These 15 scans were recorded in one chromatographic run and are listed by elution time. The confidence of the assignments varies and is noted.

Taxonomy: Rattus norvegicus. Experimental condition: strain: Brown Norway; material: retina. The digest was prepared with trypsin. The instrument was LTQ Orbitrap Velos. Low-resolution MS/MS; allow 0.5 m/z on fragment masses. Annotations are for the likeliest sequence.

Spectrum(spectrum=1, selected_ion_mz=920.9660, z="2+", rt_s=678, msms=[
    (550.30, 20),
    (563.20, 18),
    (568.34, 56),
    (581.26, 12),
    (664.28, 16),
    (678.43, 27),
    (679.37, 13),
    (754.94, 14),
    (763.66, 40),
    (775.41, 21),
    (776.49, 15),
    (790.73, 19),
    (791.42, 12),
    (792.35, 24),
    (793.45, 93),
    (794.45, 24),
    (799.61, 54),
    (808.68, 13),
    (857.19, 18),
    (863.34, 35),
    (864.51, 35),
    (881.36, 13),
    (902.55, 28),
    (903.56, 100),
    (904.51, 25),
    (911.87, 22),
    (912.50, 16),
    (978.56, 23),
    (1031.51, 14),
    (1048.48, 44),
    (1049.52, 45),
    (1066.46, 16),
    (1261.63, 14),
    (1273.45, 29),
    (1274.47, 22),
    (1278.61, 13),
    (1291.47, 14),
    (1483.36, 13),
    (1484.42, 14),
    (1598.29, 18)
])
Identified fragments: none made
Candidate peptides: unidentified
Neutral mass: 1839.917 Da

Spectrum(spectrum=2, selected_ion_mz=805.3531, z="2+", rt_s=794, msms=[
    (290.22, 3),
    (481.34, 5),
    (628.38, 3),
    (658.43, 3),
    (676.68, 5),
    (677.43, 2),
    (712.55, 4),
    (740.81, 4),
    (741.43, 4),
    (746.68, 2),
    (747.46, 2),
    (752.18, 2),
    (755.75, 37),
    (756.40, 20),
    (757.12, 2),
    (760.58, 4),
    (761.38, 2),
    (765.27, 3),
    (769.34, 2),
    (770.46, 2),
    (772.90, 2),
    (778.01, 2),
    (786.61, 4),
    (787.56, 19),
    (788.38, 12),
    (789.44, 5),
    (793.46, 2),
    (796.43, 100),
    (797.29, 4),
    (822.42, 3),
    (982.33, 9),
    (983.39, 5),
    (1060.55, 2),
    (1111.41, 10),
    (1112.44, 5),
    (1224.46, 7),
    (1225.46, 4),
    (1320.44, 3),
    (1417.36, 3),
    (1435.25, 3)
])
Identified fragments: [(290.22, "y2"), (765.27, "y7"), (822.42, "y8"), (982.33, "y9"), (1111.41, "y10"), (1224.46, "y11"), (740.81, "y14²⁺"), (628.38, "b6"), (788.38, "b7"), (1060.55, "b11"), (1320.44, "b13"), (481.34, "b5-H2O"), (796.43, "precursor-H2O²⁺"), (789.44, "b7 13C"), (983.39, "y9 13C"), (1112.44, "y10 13C"), (1225.46, "y11 13C")]
Candidate peptides:
- EGAKLEC[Carbamidomethyl]GGSAMEDR, 0.99
PTMs: carbamidomethylation on C7
Formula: C62H104N20O26S2
Monoisotopic mass: 1608.6872 Da
Error: +2.8 ppm
Intensity explained: 58%
Protein's organism: Rattus norvegicus
Neutral mass: 1608.692 Da

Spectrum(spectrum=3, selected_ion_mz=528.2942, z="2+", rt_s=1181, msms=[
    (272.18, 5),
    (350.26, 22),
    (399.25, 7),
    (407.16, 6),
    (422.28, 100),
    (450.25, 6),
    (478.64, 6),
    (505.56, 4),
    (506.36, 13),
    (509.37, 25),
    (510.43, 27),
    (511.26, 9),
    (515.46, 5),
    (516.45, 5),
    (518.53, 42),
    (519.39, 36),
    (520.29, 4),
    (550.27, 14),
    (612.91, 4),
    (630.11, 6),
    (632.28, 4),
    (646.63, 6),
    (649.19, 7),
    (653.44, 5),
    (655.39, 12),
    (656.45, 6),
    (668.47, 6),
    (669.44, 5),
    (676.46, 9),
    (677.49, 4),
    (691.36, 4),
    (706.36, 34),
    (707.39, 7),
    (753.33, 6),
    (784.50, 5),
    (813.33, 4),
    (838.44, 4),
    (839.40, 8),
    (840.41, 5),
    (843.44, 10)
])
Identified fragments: [(272.18, "y2"), (550.27, "y4"), (706.36, "y6"), (843.44, "y7"), (422.28, "y7²⁺"), (350.26, "b3"), (407.16, "b4"), (506.36, "b5"), (653.44, "b6"), (784.50, "b7"), (632.28, "y5-NH3"), (707.39, "y6 13C")]
Candidate peptides:
- VIHGVFMPR, 0.99
PTMs: none
Formula: C49H78N14O10S
Monoisotopic mass: 1054.5746 Da
Error: -0.7 ppm
Intensity explained: 45%
Protein's organism: Rattus norvegicus
Neutral mass: 1054.574 Da

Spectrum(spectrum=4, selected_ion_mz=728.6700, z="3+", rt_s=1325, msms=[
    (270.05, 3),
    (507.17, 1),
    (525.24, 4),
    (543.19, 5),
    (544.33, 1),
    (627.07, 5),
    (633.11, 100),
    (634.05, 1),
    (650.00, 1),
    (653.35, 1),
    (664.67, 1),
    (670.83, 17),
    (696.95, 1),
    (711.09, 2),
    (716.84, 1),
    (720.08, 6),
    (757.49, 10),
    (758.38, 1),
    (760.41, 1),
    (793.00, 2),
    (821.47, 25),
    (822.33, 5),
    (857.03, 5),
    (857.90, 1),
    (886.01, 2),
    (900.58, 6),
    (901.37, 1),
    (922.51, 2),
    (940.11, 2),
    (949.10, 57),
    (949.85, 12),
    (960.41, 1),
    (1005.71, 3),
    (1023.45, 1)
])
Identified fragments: [(757.49, "y13²⁺"), (793.00, "y14²⁺"), (821.47, "y15²⁺"), (857.03, "y16²⁺"), (900.58, "y17²⁺"), (949.10, "y18²⁺"), (633.11, "y18³⁺"), (670.83, "y19³⁺"), (543.19, "b6"), (940.11, "y18-H2O²⁺"), (270.05, "b3-H2O"), (525.24, "b6-H2O"), (544.33, "b6 13C")]
Candidate peptides:
- SSLPSAGAPDAEFNPNTDHTR, 0.90
PTMs: none
Formula: C91H138N28O35
Monoisotopic mass: 2182.9879 Da
Error: +0.1 ppm
Intensity explained: 81%
Protein's organism: Rattus norvegicus
Neutral mass: 2182.988 Da

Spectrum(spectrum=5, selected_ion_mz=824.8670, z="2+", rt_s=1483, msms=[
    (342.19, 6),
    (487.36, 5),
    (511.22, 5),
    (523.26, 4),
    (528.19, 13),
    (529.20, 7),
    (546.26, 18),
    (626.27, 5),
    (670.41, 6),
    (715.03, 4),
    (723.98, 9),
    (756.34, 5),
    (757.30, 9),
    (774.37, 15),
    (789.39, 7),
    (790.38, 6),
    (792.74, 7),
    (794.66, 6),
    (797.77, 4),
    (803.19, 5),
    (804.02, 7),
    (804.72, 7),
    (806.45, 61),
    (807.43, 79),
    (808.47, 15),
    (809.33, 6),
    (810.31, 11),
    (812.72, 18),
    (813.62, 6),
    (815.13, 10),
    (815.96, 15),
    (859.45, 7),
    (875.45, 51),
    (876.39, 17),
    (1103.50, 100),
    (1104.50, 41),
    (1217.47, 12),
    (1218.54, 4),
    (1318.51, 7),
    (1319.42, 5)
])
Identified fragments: [(487.36, "y4"), (875.45, "y8"), (1103.50, "y10"), (1217.47, "y11"), (1318.51, "y12"), (723.98, "y13²⁺"), (546.26, "b5"), (774.37, "b7"), (528.19, "b5-H2O"), (626.27, "b6-NH3"), (756.34, "b7-H2O"), (757.30, "b7-NH3"), (815.96, "precursor-H2O²⁺"), (876.39, "y8 13C"), (1104.50, "y10 13C"), (1218.54, "y11 13C"), (1319.42, "y12 13C")]
Candidate peptides:
- MAQTNPMPGSM[Oxidation]GPWK, 0.90
PTMs: oxidation on M11
Formula: C70H109N19O21S3
Monoisotopic mass: 1647.7208 Da
Error: -0.8 ppm
Intensity explained: 53%
Protein's organism: Rattus norvegicus
Neutral mass: 1647.719 Da

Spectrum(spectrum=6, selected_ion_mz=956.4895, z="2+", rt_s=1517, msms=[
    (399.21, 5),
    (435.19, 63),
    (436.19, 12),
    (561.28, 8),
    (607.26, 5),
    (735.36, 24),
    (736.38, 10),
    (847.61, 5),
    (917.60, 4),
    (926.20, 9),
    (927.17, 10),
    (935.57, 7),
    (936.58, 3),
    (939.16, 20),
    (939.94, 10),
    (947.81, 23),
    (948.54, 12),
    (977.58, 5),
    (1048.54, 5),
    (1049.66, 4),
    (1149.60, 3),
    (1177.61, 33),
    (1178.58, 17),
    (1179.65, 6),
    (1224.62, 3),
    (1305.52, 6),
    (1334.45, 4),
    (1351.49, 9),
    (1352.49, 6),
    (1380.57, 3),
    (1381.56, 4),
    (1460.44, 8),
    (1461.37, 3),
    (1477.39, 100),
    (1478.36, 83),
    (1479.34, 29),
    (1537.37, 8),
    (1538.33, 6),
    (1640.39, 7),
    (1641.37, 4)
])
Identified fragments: [(435.19, "y3"), (607.26, "y5"), (735.36, "y6"), (977.58, "y8"), (1351.49, "y11"), (1537.37, "y13"), (847.61, "y14²⁺"), (561.28, "b5"), (935.57, "b8"), (1048.54, "b9"), (1177.61, "b10"), (1305.52, "b11"), (1477.39, "b13"), (1460.44, "b13-NH3"), (1149.60, "a10"), (436.19, "y3 13C"), (736.38, "y6 13C"), (936.58, "b8 13C"), (1049.66, "b9 13C"), (1178.58, "b10 13C"), (1352.49, "y11 13C"), (1461.37, "b13-NH3 13C"), (1478.36, "b13 13C"), (1538.33, "y13 13C")]
Candidate peptides:
- AFRGEQFVLEKGDYPR, 0.99
PTMs: none
Formula: C87H130N24O25
Monoisotopic mass: 1910.9639 Da
Error: +0.3 ppm
Intensity explained: 74%
Protein's organism: Rattus norvegicus
Neutral mass: 1910.964 Da

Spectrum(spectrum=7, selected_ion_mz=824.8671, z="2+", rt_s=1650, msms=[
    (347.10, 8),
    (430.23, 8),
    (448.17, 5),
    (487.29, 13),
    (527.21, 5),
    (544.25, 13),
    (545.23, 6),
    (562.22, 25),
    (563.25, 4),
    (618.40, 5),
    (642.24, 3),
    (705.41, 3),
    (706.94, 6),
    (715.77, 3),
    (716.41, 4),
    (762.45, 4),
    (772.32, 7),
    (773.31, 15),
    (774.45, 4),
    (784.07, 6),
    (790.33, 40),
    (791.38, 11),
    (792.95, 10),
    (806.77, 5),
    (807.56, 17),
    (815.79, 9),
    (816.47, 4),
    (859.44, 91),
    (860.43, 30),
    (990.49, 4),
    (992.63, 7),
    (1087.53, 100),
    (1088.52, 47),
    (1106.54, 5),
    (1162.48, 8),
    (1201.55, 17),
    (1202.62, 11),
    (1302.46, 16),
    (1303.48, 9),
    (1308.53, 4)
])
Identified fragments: [(487.29, "y4"), (618.40, "y5"), (705.41, "y6"), (762.45, "y7"), (859.44, "y8"), (990.49, "y9"), (1087.53, "y10"), (1201.55, "y11"), (1302.46, "y12"), (715.77, "y13²⁺"), (347.10, "b3"), (448.17, "b4"), (562.22, "b5"), (790.33, "b7"), (1162.48, "b11"), (706.94, "y13-H2O²⁺"), (544.25, "b5-H2O"), (642.24, "b6-NH3"), (772.32, "b7-H2O"), (773.31, "b7-NH3"), (815.79, "precursor-H2O²⁺"), (563.25, "b5 13C"), (774.45, "b7-NH3 13C"), (791.38, "b7 13C"), (860.43, "y8 13C"), (1088.52, "y10 13C"), (1202.62, "y11 13C"), (1303.48, "y12 13C")]
Candidate peptides:
- M[Oxidation]AQTNPMPGSMGPWK, 0.99
PTMs: oxidation on M1
Formula: C70H109N19O21S3
Monoisotopic mass: 1647.7208 Da
Error: -0.7 ppm
Intensity explained: 87%
Protein's organism: Rattus norvegicus
Neutral mass: 1647.720 Da

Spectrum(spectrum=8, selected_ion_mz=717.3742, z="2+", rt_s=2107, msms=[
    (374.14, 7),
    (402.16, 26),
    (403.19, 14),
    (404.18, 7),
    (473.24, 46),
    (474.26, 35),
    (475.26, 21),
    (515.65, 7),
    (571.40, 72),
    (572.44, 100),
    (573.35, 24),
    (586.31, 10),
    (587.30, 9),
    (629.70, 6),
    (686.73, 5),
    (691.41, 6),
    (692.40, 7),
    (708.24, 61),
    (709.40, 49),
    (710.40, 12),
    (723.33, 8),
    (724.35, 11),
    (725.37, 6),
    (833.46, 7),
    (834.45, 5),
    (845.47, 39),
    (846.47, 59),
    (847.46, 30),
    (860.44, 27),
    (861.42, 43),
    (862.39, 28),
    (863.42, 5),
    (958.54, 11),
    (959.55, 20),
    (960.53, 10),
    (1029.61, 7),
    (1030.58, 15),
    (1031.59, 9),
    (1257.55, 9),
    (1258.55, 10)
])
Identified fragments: [(473.24, "y5"), (847.46, "y8"), (960.53, "y9"), (587.30, "b5"), (860.44, "b7"), (1029.61, "y10-H2O"), (1030.58, "y10-NH3 or a9"), (708.24, "precursor-H2O²⁺")]
Candidate peptides:
- TERSLLC[Carbamidomethyl]TPATGK, 0.60
- none of these, 0.40
Neutral mass: 1432.734 Da

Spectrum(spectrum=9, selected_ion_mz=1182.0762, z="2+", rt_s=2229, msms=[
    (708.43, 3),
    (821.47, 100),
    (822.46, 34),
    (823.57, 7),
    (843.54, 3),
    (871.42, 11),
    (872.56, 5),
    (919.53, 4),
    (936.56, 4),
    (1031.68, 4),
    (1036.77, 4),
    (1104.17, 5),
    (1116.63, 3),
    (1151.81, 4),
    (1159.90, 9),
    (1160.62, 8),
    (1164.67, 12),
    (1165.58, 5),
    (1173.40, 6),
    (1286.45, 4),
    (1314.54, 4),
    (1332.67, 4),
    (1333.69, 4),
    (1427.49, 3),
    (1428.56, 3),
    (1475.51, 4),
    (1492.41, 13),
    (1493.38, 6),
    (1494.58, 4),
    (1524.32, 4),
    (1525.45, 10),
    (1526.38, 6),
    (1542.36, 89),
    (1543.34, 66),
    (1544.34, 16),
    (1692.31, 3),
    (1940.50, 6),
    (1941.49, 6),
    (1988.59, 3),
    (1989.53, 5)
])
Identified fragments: [(708.43, "y6"), (821.47, "y7"), (936.56, "y8"), (1332.67, "y12"), (1492.41, "y13"), (1104.17, "y19²⁺"), (871.42, "b7"), (1427.49, "b12"), (1542.36, "b13"), (1988.59, "b17"), (1475.51, "y13-NH3"), (1525.45, "b13-NH3"), (1286.45, "a11"), (822.46, "y7 13C"), (872.56, "b7 13C"), (1333.69, "y12 13C"), (1428.56, "b12 13C"), (1493.38, "y13 13C"), (1526.38, "b13-NH3 13C"), (1543.34, "b13 13C")]
Candidate peptides:
- RHEFTAEC[Carbamidomethyl]PSVLDLGFETVR, 0.90
PTMs: carbamidomethylation on C8
Formula: C103H159N29O33S
Monoisotopic mass: 2362.1376 Da
Error: +0.1 ppm
Intensity explained: 77%
Protein's organism: Rattus norvegicus
Neutral mass: 2362.138 Da

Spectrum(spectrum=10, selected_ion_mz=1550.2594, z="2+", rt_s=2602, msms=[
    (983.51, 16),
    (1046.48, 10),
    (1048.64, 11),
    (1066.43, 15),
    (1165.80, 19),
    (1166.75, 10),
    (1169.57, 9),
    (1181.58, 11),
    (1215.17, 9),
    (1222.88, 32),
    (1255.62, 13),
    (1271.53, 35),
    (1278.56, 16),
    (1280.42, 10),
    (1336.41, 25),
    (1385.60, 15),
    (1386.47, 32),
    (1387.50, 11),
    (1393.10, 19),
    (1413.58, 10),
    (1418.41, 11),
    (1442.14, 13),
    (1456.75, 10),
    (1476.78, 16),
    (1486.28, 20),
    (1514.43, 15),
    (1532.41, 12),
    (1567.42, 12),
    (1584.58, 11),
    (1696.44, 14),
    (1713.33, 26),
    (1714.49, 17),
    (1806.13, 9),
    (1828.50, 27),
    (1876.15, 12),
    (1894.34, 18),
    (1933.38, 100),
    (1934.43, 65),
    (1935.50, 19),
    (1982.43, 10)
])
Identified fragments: none made
Candidate peptides: not identified
Neutral mass: 3098.504 Da

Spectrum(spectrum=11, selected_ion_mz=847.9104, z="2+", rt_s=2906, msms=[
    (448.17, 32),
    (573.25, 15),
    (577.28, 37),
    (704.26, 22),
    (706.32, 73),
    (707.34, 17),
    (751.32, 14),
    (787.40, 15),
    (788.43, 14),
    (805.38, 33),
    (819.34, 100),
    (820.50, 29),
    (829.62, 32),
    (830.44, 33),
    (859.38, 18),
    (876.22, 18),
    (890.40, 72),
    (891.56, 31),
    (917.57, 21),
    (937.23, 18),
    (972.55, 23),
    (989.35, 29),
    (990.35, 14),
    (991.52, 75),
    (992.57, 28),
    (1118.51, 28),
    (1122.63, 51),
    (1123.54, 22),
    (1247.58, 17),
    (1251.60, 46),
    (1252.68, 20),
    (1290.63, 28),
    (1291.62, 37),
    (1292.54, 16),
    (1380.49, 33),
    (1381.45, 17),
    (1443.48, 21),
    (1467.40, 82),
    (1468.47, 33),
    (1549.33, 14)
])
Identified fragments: [(448.17, "y4"), (577.28, "y5"), (706.32, "y6"), (819.34, "y7"), (890.40, "y8"), (991.52, "y9"), (1122.63, "y10"), (1251.60, "y11"), (1380.49, "y12"), (1467.40, "y13"), (573.25, "b5"), (704.26, "b6"), (805.38, "b7"), (876.22, "b8"), (989.35, "b9"), (1118.51, "b10"), (1247.58, "b11"), (787.40, "b7-H2O"), (859.38, "b8-NH3"), (1443.48, "b13-H2O"), (707.34, "y6 13C"), (820.50, "y7 13C"), (891.56, "y8 13C"), (990.35, "b9 13C"), (992.57, "y9 13C"), (1123.54, "y10 13C"), (1252.68, "y11 13C"), (1381.45, "y12 13C"), (1468.47, "y13 13C")]
Candidate peptides:
- NLSEEMTALEETISK, 0.99
PTMs: none
Formula: C70H119N17O29S
Monoisotopic mass: 1693.8080 Da
Error: -1.1 ppm
Intensity explained: 80%
Neutral mass: 1693.806 Da

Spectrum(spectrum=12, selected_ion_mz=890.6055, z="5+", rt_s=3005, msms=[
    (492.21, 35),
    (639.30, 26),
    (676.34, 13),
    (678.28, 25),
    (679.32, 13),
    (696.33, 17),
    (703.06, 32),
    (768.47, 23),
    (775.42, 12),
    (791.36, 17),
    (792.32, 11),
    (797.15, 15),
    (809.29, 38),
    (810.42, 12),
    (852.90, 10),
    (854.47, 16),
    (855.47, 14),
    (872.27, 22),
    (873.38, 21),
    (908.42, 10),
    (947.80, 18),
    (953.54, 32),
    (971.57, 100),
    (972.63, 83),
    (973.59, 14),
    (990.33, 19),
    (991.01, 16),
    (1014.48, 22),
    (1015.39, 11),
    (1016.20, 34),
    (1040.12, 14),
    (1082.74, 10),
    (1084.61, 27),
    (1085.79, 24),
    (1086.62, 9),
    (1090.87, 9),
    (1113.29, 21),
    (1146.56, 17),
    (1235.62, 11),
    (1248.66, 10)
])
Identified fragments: [(492.21, "y4"), (639.30, "y5"), (854.47, "y7"), (1014.48, "y8"), (852.90, "y23³⁺"), (953.54, "y25³⁺"), (1016.20, "y27³⁺"), (908.42, "b8"), (703.06, "b13²⁺"), (768.47, "b14²⁺"), (797.15, "b15²⁺"), (1090.87, "b20²⁺"), (1015.39, "y8 13C")]
Candidate peptides:
- KGELSDDYPSLQAMGWDGTEVGSFHVQSGAWVC[Carbamidomethyl]SQFPGYR, 0.90
PTMs: carbamidomethylation on C33
Formula: C197H282N52O63S2
Monoisotopic mass: 4447.9903 Da
Error: +0.2 ppm
Intensity explained: 31%
Protein's organism: Rattus norvegicus
Neutral mass: 4447.991 Da

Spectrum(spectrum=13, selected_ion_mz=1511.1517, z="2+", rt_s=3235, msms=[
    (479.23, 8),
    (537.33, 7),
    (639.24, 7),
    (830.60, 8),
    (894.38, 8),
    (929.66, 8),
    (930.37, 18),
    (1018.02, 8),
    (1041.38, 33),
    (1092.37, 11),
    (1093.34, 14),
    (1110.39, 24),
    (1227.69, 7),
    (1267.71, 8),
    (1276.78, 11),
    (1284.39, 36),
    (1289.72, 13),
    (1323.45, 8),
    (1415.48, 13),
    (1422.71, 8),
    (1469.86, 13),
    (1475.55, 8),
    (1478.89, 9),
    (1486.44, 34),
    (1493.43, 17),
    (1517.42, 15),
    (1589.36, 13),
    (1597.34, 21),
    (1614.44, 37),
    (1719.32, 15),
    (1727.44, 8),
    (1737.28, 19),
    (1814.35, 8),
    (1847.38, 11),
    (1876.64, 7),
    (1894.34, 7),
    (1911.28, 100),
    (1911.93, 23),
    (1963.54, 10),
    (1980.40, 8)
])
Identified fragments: [(537.33, "y5"), (894.38, "y8"), (1041.38, "y9"), (1227.69, "y10"), (1284.39, "y11"), (1415.48, "y12"), (1486.44, "y13"), (1614.44, "y14"), (1727.44, "y15"), (1911.93, "y17"), (1289.72, "y22²⁺"), (1110.39, "b8"), (930.37, "b7-NH3"), (1092.37, "b8-H2O"), (1093.34, "b8-NH3"), (1517.42, "b12-H2O"), (1589.36, "b13-NH3"), (1963.54, "b16-NH3")]
Candidate peptides:
- QWEIC[Carbamidomethyl]DDYPSLQAMGWFNNEVGSM[Oxidation]K, 0.99
PTMs: carbamidomethylation on C5 and oxidation on M24
Formula: C132H189N33O43S3
Monoisotopic mass: 3020.2779 Da
Error: +3.6 ppm
Intensity explained: 51%
Protein's organism: Rattus norvegicus
Neutral mass: 3020.289 Da

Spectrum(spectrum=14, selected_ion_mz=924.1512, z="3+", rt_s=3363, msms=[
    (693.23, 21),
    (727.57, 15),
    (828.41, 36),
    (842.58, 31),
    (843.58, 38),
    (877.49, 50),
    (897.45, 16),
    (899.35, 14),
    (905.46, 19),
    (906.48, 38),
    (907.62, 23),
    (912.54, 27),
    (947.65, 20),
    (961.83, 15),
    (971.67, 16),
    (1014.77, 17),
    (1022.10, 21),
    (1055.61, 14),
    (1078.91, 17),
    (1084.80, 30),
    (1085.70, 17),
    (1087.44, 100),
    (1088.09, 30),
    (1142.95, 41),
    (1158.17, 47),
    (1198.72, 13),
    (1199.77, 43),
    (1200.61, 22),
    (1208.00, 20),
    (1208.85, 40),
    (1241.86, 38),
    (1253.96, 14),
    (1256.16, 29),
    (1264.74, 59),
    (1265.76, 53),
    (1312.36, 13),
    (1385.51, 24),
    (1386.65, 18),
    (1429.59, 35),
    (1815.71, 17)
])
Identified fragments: [(842.58, "y17²⁺"), (899.35, "y18²⁺"), (947.65, "y19²⁺"), (877.49, "b9"), (1087.44, "b11"), (1429.59, "b15"), (897.45, "b19²⁺"), (1014.77, "b21²⁺"), (1158.17, "y24-H2O²⁺")]
Candidate peptides:
- QVPLGPDGLPLLDGGPPLGSFADGPLDR, 0.60
- none of these, 0.40
Neutral mass: 2769.432 Da

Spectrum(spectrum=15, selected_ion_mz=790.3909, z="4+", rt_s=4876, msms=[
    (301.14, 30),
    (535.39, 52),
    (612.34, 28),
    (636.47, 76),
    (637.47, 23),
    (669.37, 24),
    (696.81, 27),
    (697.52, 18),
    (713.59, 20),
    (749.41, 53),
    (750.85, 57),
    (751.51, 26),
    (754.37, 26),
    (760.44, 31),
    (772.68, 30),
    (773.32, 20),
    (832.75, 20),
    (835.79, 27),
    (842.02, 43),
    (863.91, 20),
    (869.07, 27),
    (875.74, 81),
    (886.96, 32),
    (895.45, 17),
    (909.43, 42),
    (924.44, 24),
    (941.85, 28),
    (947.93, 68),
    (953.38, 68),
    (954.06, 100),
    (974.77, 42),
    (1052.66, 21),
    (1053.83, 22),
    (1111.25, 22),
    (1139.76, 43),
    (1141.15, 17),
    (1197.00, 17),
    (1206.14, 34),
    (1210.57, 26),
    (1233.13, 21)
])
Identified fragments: none made
Candidate peptides: unassigned
Neutral mass: 3157.534 Da